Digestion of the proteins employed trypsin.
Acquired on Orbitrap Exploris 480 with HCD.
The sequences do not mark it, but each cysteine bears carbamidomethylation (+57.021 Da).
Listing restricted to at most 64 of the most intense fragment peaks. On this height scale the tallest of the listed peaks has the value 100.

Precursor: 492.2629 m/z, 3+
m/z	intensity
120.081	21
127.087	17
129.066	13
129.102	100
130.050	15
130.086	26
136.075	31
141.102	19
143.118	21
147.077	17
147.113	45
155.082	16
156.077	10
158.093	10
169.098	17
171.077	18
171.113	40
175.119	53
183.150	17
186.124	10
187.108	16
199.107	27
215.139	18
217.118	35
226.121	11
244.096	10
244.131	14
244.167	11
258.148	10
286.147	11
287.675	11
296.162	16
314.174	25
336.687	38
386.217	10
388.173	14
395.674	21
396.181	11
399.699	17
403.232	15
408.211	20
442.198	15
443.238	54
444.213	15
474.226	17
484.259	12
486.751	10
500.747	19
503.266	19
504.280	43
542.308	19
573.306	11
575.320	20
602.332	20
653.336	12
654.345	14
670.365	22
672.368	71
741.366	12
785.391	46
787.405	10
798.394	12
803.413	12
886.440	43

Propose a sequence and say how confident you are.
M[Oxidation]KLNVSNPATGAQK (0.99)

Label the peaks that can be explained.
{"147.113": "y1", "403.232": "y4", "504.280": "y5", "575.320": "y6", "672.368": "y7", "336.687": "y7++", "486.751": "y10++", "503.266": "b4", "602.332": "b5", "803.413": "b7", "129.102": "y1-H2O", "130.086": "y1-NH3", "258.148": "y2-NH3", "244.131": "y5-NH3++", "654.345": "y7-H2O", "785.391": "b7-H2O"}

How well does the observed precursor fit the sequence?
The theoretical m/z is 492.2609, which gives an error of +4.0 ppm.

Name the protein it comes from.
40S ribosomal protein S6 (RPS6, A0ABP0B6W6, Sporothrix eucalyptigena), residues 1 to 14.

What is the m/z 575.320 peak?
The m/z 575.320 peak is y6, meaning the last 6 residues (ATGAQK), charge 1+.